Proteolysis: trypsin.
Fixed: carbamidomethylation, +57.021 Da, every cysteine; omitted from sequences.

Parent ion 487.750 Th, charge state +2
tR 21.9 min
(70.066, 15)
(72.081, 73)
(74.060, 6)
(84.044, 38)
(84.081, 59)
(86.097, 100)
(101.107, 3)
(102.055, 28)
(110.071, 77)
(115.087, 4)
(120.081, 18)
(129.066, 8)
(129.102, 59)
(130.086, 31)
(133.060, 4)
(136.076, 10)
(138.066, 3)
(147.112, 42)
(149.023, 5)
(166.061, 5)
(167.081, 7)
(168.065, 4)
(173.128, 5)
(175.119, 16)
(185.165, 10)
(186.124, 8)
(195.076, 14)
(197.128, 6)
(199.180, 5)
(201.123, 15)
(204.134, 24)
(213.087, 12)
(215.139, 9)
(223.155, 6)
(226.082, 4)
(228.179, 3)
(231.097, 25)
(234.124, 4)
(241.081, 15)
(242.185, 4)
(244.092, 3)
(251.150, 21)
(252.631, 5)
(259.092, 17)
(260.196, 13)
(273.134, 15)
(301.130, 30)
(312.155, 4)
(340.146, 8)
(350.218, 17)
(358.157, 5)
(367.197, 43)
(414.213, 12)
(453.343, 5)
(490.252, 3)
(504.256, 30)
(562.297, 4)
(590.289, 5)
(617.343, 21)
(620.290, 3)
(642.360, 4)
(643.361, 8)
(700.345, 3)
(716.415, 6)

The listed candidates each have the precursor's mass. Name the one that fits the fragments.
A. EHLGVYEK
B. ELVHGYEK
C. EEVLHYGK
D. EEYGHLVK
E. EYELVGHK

C

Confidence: very high
Matched peaks: 72.081 is immonium V | 84.044 is immonium E-H2O | 84.081 is immonium K-NH3 | 86.097 is immonium L/I | 101.107 is immonium K | 102.055 is a(1) | 110.071 is immonium H | 129.102 is y(1)-H2O | 130.086 is y(1)-NH3 | 136.076 is immonium Y | 147.112 is y(1) | 186.124 is y(2)-H2O | 204.134 is y(2) | 223.155 is internal LH-CO | 231.097 is a(2) | 241.081 is b(2)-H2O | 251.150 is internal LH | 252.631 is y(4)++ | 259.092 is b(2) | 273.134 is internal HY-CO | 301.130 is internal HY | 340.146 is b(3)-H2O | 350.218 is internal VLH | 358.157 is b(3) | 367.197 is y(3) | 414.213 is internal LHY | 504.256 is y(4) | 590.289 is b(5)-H2O | 617.343 is y(5) | 716.415 is y(6)